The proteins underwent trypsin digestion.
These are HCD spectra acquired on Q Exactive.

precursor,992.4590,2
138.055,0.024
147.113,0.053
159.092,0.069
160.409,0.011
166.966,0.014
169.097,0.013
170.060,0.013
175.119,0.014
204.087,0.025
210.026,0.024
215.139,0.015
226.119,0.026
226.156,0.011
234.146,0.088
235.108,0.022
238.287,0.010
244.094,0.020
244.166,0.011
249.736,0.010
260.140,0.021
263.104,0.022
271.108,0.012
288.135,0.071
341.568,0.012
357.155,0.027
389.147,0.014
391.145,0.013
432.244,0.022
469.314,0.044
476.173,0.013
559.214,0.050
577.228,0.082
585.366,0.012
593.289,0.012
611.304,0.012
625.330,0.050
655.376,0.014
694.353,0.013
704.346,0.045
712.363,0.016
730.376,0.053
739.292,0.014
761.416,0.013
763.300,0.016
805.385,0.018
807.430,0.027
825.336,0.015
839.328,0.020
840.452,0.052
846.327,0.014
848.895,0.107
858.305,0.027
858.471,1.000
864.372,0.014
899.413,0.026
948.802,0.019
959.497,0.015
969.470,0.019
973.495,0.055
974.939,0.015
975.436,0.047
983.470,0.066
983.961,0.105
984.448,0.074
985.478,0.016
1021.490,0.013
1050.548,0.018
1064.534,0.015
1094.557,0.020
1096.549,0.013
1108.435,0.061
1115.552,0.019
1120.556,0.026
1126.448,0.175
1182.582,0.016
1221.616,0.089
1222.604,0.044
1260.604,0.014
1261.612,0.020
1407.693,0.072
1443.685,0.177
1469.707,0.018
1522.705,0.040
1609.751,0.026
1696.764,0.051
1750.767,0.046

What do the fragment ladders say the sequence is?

Converting the precursor at m/z 992.4590 (2+) to neutral mass gives 1982.903 Da.

y series, C-terminal end first, starting from the mass of water plus a proton (19.018):
y1 147.113: +128.095 = K
y2 234.146: +87.033 = S
y? 761.416: +527.270 = a gap, not read here
y? 858.471: +97.055 = P
y? 973.495: +115.024 = D
y? 1120.556: +147.061 = F
y? 1221.616: +101.060 = T
y? 1407.693: +186.077 = W
y? 1522.705: +115.012 = D
y? 1609.751: +87.046 = S
y? 1696.764: +87.013 = S
Interval from the last y ion to the full peptide (MH+): 287.15 = possibly M + R, or T + W

Reading from the N-terminal end, the b series starts at a proton (1.007):
b2 288.135: +287.128 = possibly M + R, or T + W
b? 577.228: +289.093 = possibly C(+57.02) + E
b? 763.300: +186.072 = W
b? 1126.448: +363.148 = a gap, not read here
b? 1750.767: +624.319 = a gap, not read here
From the final b ion to the full peptide (MH+, water subtracted): 215.13 = possibly K + S

So far the sequence reads [287.128]SSDWTFDP[527.270]SK, with masses in place of the unread parts.

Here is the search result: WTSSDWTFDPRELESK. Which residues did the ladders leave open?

Gap 287.128 -> WT (287.127)
Gap 527.270 -> RELE (527.270)
Peptide mass: 1982.901 Da (calculated).

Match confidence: very strong, 99%
Fragment ions:
m/z 147.113: y1
m/z 159.092: immonium W
m/z 234.146: y2
m/z 235.108: internal-FD-CO
m/z 260.140: a2
m/z 263.104: internal-FD
m/z 288.135: b2
m/z 357.155: b3-H2O
m/z 389.147: internal-SDW
m/z 391.145: internal-TSSD
m/z 559.214: b5-H2O
m/z 577.228: b5
m/z 611.304: y10++
m/z 625.330: internal-PRELE
m/z 704.346: y11++
m/z 712.363: internal-PRELES
m/z 761.416: y6
m/z 763.300: b6
m/z 805.385: y13++
m/z 840.452: y7-H2O
m/z 846.327: b7-H2O
m/z 848.895: y14++
m/z 858.471: y7
m/z 899.413: y15++
m/z 973.495: y8
m/z 983.470: parent-H2O++
m/z 983.961: parent-NH3++
m/z 1108.435: b9-H2O
m/z 1120.556: y9
m/z 1126.448: b9
m/z 1221.616: y10
m/z 1407.693: y11
m/z 1522.705: y12
m/z 1609.751: y13
m/z 1696.764: y14
m/z 1750.767: b14